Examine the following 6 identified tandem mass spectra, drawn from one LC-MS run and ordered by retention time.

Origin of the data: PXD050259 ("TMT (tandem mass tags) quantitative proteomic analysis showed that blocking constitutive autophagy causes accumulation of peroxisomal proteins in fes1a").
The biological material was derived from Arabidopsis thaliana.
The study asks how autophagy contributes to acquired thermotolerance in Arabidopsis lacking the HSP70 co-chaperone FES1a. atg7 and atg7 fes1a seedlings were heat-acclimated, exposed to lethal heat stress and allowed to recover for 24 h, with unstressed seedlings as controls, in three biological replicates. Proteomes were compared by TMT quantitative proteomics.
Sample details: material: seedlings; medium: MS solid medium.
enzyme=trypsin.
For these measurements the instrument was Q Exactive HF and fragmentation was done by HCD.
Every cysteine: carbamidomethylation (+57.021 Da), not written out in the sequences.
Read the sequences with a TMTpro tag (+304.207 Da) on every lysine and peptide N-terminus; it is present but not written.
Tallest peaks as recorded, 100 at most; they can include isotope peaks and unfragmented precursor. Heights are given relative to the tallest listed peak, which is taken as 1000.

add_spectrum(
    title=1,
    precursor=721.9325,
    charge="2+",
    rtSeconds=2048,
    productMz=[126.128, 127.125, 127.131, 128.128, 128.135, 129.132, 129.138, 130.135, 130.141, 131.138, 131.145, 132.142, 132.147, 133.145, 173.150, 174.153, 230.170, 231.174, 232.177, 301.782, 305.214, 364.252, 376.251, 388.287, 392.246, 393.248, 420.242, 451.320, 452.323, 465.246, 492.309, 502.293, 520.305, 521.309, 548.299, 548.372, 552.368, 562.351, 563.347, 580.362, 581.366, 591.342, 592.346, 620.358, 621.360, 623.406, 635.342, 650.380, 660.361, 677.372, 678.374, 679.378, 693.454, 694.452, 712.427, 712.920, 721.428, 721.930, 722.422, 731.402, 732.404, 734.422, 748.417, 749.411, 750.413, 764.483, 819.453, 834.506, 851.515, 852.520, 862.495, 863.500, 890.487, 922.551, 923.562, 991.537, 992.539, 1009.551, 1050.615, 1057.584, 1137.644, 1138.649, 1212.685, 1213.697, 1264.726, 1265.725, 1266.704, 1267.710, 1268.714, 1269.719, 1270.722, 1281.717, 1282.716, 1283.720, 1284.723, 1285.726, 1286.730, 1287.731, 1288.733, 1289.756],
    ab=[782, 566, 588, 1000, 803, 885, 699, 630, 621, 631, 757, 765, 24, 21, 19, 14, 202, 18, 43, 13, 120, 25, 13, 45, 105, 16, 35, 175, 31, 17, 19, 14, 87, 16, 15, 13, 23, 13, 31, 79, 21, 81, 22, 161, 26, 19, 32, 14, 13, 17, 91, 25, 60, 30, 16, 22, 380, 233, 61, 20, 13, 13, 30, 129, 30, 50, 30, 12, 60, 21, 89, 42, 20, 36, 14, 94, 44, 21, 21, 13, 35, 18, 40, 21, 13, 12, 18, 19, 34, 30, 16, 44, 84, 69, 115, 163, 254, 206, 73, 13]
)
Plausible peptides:
* SQASALEK via the M+1 peak - 0.99
PTMs: only the fixed ones; Molecular formula: C50[13C]14H110N12[15N]4O20; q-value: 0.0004
Fragment annotation: 451.320 is y1, 580.362 is y2, 764.483 is y4, 851.515 is y5, 922.551 is y6, 1050.615 is y7, 392.246 is b1, 520.305 is b2, 591.342 is b3, 678.374 is b4, 749.411 is b5, 862.495 is b6, 991.537 is b7, 562.351 is y2-H2O, 502.293 is b2-H2O, 660.361 is b4-H2O, 731.402 is b5-H2O, 364.252 is a1, 492.309 is a2, 563.347 is a3, 650.380 is a4, 712.427 is precursor-H2O²⁺, 712.920 is precursor-NH3²⁺, 721.428 is precursor²⁺, 305.214 is tag ion, 126.128 is reporter ion, 127.125 is reporter ion, 127.131 is reporter ion, 128.128 is reporter ion, 128.135 is reporter ion, 129.132 is reporter ion, 129.138 is reporter ion, 130.135 is reporter ion, 130.141 is reporter ion, 131.138 is reporter ion, 131.145 is reporter ion, 132.142 is reporter ion, 132.147 is reporter ion, 133.145 is reporter ion, 393.248 is b1 M+1, 452.323 is y1 M+1, 521.309 is b2 M+1, 581.366 is y2 M+1, 592.346 is b3 M+1, 679.378 is b4 M+1, 721.930 is precursor²⁺ M+1, 732.404 is b5-H2O M+1, 750.413 is b5 M+1, 852.520 is y5 M+1, 863.500 is b6 M+1, 923.562 is y6 M+1, 992.539 is b7 M+1

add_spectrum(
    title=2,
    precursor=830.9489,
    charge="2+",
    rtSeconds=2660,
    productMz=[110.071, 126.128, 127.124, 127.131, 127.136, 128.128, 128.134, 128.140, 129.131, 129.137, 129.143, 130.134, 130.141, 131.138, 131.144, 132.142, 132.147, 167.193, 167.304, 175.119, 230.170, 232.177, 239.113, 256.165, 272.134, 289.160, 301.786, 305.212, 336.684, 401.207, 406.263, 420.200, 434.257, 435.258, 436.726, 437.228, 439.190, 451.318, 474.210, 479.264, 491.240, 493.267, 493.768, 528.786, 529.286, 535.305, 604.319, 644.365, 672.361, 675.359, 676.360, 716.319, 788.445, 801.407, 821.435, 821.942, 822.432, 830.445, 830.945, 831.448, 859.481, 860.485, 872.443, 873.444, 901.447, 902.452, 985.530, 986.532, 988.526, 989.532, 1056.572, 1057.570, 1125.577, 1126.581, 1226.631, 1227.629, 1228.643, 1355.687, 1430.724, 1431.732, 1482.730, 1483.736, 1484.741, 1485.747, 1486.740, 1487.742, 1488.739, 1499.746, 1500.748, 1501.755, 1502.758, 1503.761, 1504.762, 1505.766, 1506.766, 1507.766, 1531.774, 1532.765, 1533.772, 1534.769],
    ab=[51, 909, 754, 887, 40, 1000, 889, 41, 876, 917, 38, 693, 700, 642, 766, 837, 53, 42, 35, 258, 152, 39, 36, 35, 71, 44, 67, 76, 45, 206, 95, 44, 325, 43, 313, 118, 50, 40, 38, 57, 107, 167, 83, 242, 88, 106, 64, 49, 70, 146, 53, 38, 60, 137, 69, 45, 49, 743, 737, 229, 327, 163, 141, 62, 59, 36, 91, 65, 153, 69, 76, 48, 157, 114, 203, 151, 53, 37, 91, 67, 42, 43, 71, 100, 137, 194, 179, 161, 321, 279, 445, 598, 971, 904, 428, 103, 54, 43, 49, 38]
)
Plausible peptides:
* ETHEAIAIAMNR via the M+1 peak - 0.99
PTMs: only the fixed ones; Molecular formula: C64[13C]7H119N19[15N]2O22S; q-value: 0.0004
Fragment annotation: 175.119 is y1, 289.160 is y2, 420.200 is y3, 491.240 is y4, 604.319 is y5, 675.359 is y6, 788.445 is y7, 859.481 is y8, 988.526 is y9, 1125.577 is y10, 1226.631 is y11, 434.257 is b1, 535.305 is b2, 672.361 is b3, 801.407 is b4, 872.443 is b5, 985.530 is b6, 493.267 is b6²⁺, 1056.572 is b7, 528.786 is b7²⁺, 272.134 is y2-NH3, 474.210 is y4-NH3, 406.263 is a1, 644.365 is a3, 821.435 is precursor-H2O²⁺, 830.445 is precursor²⁺, 256.165 is int AIA, 439.190 is int THEA, 110.071 is immonium H, 305.212 is tag ion, 126.128 is reporter ion, 127.124 is reporter ion, 127.131 is reporter ion, 127.136 is reporter ion, 128.128 is reporter ion, 128.134 is reporter ion, 128.140 is reporter ion, 129.131 is reporter ion, 129.137 is reporter ion, 129.143 is reporter ion, 130.134 is reporter ion, 130.141 is reporter ion, 131.138 is reporter ion, 131.144 is reporter ion, 132.142 is reporter ion, 132.147 is reporter ion, 435.258 is b1 M+1, 493.768 is b6²⁺ M+1, 529.286 is b7²⁺ M+1, 676.360 is y6 M+1, 821.942 is precursor-H2O²⁺ M+1, 830.945 is precursor²⁺ M+1, 831.448 is precursor²⁺ M+2, 860.485 is y8 M+1, 873.444 is b5 M+1, 986.532 is b6 M+1, 989.532 is y9 M+1, 1057.570 is b7 M+1, 1126.581 is y10 M+1, 1227.629 is y11 M+1, 1228.643 is y11 M+2

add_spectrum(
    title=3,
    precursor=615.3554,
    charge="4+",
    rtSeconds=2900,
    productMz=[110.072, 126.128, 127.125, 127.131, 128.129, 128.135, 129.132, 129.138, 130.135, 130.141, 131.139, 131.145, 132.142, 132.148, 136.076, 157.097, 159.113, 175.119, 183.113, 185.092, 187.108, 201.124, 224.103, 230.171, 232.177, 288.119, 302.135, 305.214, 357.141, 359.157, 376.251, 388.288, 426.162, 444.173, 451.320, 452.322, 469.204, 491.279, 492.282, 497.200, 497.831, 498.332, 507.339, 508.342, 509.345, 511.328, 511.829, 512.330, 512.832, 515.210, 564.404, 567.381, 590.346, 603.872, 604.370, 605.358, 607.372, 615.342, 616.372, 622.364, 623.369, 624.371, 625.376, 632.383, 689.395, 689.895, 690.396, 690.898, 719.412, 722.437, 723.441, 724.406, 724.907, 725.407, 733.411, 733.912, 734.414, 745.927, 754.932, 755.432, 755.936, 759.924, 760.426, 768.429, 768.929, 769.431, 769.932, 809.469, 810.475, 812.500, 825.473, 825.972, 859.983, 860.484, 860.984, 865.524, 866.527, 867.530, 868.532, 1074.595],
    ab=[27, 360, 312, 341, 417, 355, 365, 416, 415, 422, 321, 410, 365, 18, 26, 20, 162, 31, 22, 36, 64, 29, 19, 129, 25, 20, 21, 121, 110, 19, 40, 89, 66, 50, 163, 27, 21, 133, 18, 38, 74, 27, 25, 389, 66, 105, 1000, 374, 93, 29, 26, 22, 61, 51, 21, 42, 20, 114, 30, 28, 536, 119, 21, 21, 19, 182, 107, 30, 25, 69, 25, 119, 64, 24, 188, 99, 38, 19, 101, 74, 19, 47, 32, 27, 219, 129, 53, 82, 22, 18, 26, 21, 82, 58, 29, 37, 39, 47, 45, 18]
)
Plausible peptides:
* ADVKPSGDSALSVDGK - 0.99
PTMs: only the fixed ones; Molecular formula: C88[13C]21H183N21[15N]6O35; Mass error: +1.2 ppm; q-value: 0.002
Fragment annotation: 451.320 is y1, 508.342 is y2, 623.369 is y3, 722.437 is y4, 809.469 is y5, 376.251 is b1, 491.279 is b2, 590.346 is b3, 511.829 is b4²⁺, 603.872 is b6²⁺, 632.383 is b7²⁺, 689.895 is b8²⁺, 733.411 is b9²⁺, 768.929 is b10²⁺, 825.473 is b11²⁺, 605.358 is y3-H2O, 724.406 is b9-H2O²⁺, 759.924 is b10-H2O²⁺, 859.983 is b12-H2O²⁺, 157.097 is int PS-CO, 159.113 is int SV-CO, 183.113 is int LS-H2O, 185.092 is int PS, 187.108 is int SV, 201.124 is int LS, 302.135 is int SVD, 357.141 is int PSGD, 359.157 is int SVDG, 444.173 is int PSGDS, 515.210 is int PSGDSA, 305.214 is tag ion, 126.128 is reporter ion, 127.125 is reporter ion, 127.131 is reporter ion, 128.129 is reporter ion, 128.135 is reporter ion, 129.132 is reporter ion, 129.138 is reporter ion, 130.135 is reporter ion, 130.141 is reporter ion, 131.139 is reporter ion, 131.145 is reporter ion, 132.142 is reporter ion, 132.148 is reporter ion, 452.322 is y1 M+1, 492.282 is b2 M+1, 509.345 is y2 M+1, 512.330 is b4²⁺ M+1, 512.832 is b4²⁺ M+2, 604.370 is b6²⁺ M+1, 624.371 is y3 M+1, 625.376 is y3 M+2, 690.396 is b8²⁺ M+1, 690.898 is b8²⁺ M+2, 723.441 is y4 M+1, 724.907 is b9-H2O²⁺ M+1, 725.407 is b9-H2O²⁺ M+2, 733.912 is b9²⁺ M+1, 734.414 is b9²⁺ M+2, 760.426 is b10-H2O²⁺ M+1, 769.431 is b10²⁺ M+1, 769.932 is b10²⁺ M+2, 810.475 is y5 M+1, 825.972 is b11²⁺ M+1, 860.484 is b12-H2O²⁺ M+1, 860.984 is b12-H2O²⁺ M+2

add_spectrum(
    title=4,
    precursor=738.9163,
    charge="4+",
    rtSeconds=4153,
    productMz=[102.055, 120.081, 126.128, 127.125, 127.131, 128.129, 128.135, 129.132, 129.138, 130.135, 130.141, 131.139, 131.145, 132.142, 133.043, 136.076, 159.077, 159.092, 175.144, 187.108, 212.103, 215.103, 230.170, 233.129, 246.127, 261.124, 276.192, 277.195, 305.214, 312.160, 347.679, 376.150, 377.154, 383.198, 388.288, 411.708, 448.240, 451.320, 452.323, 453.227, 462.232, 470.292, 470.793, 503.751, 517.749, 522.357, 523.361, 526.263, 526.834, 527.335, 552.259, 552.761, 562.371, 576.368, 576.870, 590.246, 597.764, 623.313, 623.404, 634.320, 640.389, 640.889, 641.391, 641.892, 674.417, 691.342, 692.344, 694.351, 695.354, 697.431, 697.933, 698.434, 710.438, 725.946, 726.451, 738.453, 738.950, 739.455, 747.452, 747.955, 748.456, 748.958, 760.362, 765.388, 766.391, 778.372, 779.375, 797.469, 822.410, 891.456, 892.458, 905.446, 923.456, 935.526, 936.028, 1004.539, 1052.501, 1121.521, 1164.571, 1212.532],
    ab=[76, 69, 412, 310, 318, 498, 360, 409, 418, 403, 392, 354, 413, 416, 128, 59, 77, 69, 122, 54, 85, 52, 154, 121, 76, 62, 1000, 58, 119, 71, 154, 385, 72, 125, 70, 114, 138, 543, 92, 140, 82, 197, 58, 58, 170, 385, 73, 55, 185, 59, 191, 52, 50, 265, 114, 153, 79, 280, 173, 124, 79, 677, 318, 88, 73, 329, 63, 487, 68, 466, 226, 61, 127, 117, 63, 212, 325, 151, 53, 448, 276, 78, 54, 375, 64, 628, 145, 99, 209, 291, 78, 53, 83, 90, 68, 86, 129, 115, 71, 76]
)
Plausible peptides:
* KSDLVELTPYDVDASSTAK via the M+1 peak - 0.98
PTMs: only the fixed ones; Molecular formula: C112[13C]21H218N24[15N]6O43; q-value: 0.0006
Fragment annotation: 451.320 is y1, 522.357 is y2, 623.404 is y3, 710.438 is y4, 797.469 is y5, 470.292 is b3²⁺, 526.834 is b4²⁺, 576.368 is b5²⁺, 640.889 is b6²⁺, 697.431 is b7²⁺, 747.955 is b8²⁺, 935.526 is b11²⁺, 376.150 is int PYD, 590.246 is int PYDVD, 102.055 is immonium E, 136.076 is immonium Y, 305.214 is tag ion, 126.128 is reporter ion, 127.125 is reporter ion, 127.131 is reporter ion, 128.129 is reporter ion, 128.135 is reporter ion, 129.132 is reporter ion, 129.138 is reporter ion, 130.135 is reporter ion, 130.141 is reporter ion, 131.139 is reporter ion, 131.145 is reporter ion, 132.142 is reporter ion, 377.154 is int PYD M+1, 452.323 is y1 M+1, 470.793 is b3²⁺ M+1, 523.361 is y2 M+1, 527.335 is b4²⁺ M+1, 576.870 is b5²⁺ M+1, 641.391 is b6²⁺ M+1, 641.892 is b6²⁺ M+2, 697.933 is b7²⁺ M+1, 698.434 is b7²⁺ M+2, 748.456 is b8²⁺ M+1, 748.958 is b8²⁺ M+2, 936.028 is b11²⁺ M+1

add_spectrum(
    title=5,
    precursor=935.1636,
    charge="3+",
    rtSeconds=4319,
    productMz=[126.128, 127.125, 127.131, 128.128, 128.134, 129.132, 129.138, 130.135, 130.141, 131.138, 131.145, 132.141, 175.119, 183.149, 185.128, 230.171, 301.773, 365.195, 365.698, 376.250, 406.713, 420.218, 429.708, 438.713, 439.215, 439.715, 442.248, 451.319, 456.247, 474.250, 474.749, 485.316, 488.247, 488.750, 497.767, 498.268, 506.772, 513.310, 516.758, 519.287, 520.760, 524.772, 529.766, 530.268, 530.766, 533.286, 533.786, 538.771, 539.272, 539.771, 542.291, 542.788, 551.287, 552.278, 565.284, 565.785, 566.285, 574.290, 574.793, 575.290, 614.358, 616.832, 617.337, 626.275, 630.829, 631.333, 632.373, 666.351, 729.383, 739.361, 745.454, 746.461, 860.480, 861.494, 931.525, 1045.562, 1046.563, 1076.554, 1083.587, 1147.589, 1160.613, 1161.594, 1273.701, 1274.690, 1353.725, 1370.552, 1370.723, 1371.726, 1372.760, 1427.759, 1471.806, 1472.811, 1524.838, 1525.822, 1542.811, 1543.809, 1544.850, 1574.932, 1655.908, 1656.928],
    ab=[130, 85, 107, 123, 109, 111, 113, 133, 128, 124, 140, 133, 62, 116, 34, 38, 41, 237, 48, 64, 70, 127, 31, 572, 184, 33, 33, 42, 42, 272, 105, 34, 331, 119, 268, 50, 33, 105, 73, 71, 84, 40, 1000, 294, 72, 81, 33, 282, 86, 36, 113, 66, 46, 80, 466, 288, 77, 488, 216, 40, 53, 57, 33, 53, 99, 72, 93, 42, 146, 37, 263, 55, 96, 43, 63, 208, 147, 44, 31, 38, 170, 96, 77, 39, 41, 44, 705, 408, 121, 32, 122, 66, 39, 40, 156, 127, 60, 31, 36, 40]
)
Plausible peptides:
* AHTDM(ox)VTAIATPIDNADIIVSASR via the M+1 peak - 0.99
PTMs: oxidation on M5; Molecular formula: C113[13C]7H201N31[15N]2O41S; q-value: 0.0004; From protein: Small ribosomal subunit protein RACK1z (RACK1A, O24456); Location: 13-36
Fragment annotation: 175.119 is y1, 420.218 is y4, 519.287 is y5, 632.373 is y6, 745.454 is y7, 860.480 is y8, 931.525 is y9, 1045.562 is y10, 1370.723 is y13, 1542.811 is y15, 1655.908 is y16, 376.250 is b1, 513.310 is b2, 614.358 is b3, 729.383 is b4, 365.195 is b4²⁺, 438.713 is b5²⁺, 488.247 is b6²⁺, 538.771 is b7²⁺, 574.290 is b8²⁺, 630.829 is b9²⁺, 666.351 is b10²⁺, 429.708 is b5-H2O²⁺, 529.766 is b7-H2O²⁺, 565.284 is b8-H2O²⁺, 485.316 is a2, 185.128 is int AI, 626.275 is int PIDNAD, 126.128 is reporter ion, 127.125 is reporter ion, 127.131 is reporter ion, 128.128 is reporter ion, 128.134 is reporter ion, 129.132 is reporter ion, 129.138 is reporter ion, 130.135 is reporter ion, 130.141 is reporter ion, 131.138 is reporter ion, 131.145 is reporter ion, 132.141 is reporter ion, 365.698 is b4²⁺ M+1, 439.215 is b5²⁺ M+1, 439.715 is b5²⁺ M+2, 488.750 is b6²⁺ M+1, 530.268 is b7-H2O²⁺ M+1, 530.766 is b7-H2O²⁺ M+2, 539.272 is b7²⁺ M+1, 539.771 is b7²⁺ M+2, 565.785 is b8-H2O²⁺ M+1, 566.285 is b8-H2O²⁺ M+2, 574.793 is b8²⁺ M+1, 575.290 is b8²⁺ M+2, 631.333 is b9²⁺ M+1, 746.461 is y7 M+1, 1046.563 is y10 M+1, 1371.726 is y13 M+1, 1543.809 is y15 M+1

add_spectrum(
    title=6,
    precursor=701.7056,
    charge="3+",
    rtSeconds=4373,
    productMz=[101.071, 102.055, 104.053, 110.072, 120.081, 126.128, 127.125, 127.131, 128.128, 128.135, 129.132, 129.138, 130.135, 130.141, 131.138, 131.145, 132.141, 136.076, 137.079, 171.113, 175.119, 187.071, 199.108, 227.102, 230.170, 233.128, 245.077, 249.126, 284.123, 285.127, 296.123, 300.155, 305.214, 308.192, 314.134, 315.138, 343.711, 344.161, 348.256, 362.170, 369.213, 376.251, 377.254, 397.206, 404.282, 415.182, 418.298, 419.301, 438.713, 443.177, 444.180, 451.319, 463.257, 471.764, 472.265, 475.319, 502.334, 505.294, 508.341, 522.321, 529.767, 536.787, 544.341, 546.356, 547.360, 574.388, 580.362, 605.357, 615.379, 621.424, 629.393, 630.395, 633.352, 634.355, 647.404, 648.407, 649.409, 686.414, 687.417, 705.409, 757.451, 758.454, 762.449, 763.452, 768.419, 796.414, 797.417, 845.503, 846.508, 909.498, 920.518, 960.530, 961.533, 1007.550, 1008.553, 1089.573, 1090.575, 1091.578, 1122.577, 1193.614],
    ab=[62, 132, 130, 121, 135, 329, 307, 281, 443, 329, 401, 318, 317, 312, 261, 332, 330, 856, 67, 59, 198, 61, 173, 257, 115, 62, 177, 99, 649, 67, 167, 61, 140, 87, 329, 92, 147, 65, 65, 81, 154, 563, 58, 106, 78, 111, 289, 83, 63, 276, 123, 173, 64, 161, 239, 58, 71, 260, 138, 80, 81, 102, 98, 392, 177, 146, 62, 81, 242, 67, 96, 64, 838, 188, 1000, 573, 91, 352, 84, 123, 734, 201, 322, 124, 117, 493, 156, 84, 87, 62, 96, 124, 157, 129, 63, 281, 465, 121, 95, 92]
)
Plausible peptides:
* AEQYLADSGTPYTIIR via the M+1 peak - 0.99
PTMs: only the fixed ones; Molecular formula: C88[13C]7H149N21[15N]2O30; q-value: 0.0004
Fragment annotation: 175.119 is y1, 502.334 is y4, 762.449 is y6, 920.518 is y8, 1007.550 is y9, 1122.577 is y10, 1193.614 is y11, 376.251 is b1, 505.294 is b2, 633.352 is b3, 796.414 is b4, 909.498 is b5, 348.256 is a1, 605.357 is a3, 768.419 is a4, 300.155 is int LAD, 344.161 is int TPY-H2O, 362.170 is int TPY, 101.071 is immonium Q, 102.055 is immonium E, 136.076 is immonium Y, 305.214 is tag ion, 126.128 is reporter ion, 127.125 is reporter ion, 127.131 is reporter ion, 128.128 is reporter ion, 128.135 is reporter ion, 129.132 is reporter ion, 129.138 is reporter ion, 130.135 is reporter ion, 130.141 is reporter ion, 131.138 is reporter ion, 131.145 is reporter ion, 132.141 is reporter ion, 137.079 is immonium Y M+1, 377.254 is b1 M+1, 634.355 is b3 M+1, 763.452 is y6 M+1, 797.417 is b4 M+1, 1008.553 is y9 M+1